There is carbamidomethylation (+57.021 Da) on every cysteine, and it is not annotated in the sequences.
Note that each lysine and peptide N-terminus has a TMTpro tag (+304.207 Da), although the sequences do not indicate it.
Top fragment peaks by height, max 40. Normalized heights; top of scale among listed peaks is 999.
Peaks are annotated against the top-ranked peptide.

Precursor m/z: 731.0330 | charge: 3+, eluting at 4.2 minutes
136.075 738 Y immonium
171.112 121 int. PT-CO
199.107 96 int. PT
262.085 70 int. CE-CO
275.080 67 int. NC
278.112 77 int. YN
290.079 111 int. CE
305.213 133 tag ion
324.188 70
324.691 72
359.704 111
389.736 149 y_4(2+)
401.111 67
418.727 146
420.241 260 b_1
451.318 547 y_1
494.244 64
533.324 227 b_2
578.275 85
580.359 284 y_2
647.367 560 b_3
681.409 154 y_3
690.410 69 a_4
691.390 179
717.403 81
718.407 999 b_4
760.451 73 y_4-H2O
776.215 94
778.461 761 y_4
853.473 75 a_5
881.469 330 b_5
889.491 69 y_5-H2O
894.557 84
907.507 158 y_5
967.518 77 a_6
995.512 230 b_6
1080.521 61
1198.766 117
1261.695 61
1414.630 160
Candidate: DINAYNCEEPTEK, 99%
Modifications: only the fixed ones; Molecular formula: C81[13C]14H149N19[15N]4O33S; Cleavages seen: 11 of 12; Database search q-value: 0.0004; Protein match: Peroxiredoxin-6 (PRDX6, P30041); Protein positions: 85-97; Species: Homo sapiens

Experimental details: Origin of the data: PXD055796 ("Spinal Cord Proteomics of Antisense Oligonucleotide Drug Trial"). The sample originates from Homo sapiens. Sample details: run type: fraction series; material: spinal cord tissue; extract: high-pH reversed-phase peptide fraction; fraction: 58. The proteins had been digested by trypsin. Acquired on Orbitrap Astral with HCD.